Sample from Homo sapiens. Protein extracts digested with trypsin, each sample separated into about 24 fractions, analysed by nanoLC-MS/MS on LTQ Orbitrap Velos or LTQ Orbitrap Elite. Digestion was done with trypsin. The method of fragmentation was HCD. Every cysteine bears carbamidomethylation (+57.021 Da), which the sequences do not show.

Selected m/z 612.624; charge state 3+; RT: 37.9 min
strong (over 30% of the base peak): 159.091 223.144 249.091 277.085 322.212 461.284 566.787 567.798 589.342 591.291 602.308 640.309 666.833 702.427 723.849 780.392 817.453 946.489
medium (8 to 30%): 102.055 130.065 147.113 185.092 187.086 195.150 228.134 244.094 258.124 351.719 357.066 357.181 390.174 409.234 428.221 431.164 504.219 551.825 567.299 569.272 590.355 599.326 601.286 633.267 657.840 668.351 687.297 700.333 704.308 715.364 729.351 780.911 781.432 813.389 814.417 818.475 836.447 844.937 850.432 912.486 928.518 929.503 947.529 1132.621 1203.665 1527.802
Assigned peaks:
102.055 → imm(E)
147.113 → y(1)
159.091 → imm(W)
228.134 → internal LN
244.094 → internal NE
249.091 → a(2)
258.124 → internal AW
277.085 → b(2)
351.719 → y(6)(2+)
390.174 → b(3)
409.234 → y(7)(2+)
461.284 → y(4)
504.219 → b(4)
566.787 → y(9)(2+)
589.342 → y(5)
591.291 → precursor-CH4SO(3+)
602.308 → y(10)(2+)
633.267 → b(5)
666.833 → y(11)(2+)
702.427 → y(6)
723.849 → y(12)(2+)
780.392 → y(13)(2+)
817.453 → y(7)
946.489 → y(8)
Sequence: M[Oxidation]ELNEAWEDLQGRTK
Probability correct: 99%
Close rivals: nothing close
Share of listed intensity explained: 52%
Bond coverage: 11 of 14
Protein's organism: Homo sapiens
Measured neutral mass: 1834.850 Da
Order taken from the database: M1-E2, G12-T14